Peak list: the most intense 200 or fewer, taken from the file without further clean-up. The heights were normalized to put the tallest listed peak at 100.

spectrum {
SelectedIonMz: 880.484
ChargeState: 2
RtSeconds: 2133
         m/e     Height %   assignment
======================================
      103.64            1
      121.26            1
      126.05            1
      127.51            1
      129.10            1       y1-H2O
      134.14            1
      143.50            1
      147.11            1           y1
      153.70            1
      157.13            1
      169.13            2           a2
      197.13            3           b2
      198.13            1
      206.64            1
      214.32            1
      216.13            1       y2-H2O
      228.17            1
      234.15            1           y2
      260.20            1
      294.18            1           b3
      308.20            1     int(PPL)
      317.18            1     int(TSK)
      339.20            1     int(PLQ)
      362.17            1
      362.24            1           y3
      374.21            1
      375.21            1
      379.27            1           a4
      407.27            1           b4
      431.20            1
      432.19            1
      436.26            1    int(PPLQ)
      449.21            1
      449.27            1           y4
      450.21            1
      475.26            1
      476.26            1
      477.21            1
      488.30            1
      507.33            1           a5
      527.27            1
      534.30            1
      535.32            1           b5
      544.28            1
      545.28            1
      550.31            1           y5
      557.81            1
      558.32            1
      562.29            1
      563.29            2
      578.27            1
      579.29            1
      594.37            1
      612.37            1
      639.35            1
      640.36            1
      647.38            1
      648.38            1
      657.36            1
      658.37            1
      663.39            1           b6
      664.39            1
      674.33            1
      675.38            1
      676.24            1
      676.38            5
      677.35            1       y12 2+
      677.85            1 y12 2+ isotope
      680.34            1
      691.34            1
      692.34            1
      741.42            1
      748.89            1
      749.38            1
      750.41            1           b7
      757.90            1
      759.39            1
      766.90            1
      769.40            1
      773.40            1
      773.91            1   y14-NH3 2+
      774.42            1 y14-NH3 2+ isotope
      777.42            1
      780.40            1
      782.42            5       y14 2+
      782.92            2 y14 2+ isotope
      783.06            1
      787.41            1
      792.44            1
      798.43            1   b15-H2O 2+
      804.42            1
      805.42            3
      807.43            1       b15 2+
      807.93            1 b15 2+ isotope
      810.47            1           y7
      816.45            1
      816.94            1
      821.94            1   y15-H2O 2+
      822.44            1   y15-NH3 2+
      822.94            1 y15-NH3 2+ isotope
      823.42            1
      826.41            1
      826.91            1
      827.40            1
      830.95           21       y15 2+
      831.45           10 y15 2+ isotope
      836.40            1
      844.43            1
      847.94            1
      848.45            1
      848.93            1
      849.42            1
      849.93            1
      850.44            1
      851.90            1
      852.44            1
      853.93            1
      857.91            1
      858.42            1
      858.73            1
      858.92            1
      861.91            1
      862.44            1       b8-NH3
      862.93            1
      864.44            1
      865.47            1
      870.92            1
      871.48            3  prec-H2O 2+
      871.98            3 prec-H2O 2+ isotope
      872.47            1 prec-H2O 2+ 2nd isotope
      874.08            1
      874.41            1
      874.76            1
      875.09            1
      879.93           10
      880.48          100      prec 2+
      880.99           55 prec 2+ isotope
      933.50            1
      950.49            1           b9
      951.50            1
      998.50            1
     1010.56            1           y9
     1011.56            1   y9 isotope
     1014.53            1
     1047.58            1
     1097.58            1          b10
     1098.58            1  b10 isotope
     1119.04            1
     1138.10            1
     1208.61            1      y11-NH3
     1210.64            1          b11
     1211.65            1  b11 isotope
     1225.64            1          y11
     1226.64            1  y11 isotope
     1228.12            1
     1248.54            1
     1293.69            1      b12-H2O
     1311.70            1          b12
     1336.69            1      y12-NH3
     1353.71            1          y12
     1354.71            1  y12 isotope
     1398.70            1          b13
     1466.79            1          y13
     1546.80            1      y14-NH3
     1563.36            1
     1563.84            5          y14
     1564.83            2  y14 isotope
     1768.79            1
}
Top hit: VPPLQQSEAFLTSKSK
Confidence in the match: very strong
Formula: C79H130N20O25
Calculated monoisotopic mass: 1758.9516 Da
Order taken from the database: E8-A9

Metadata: Conditions of this sample: run type: standard. The fragments were produced by HCD. Material: synthetic peptides.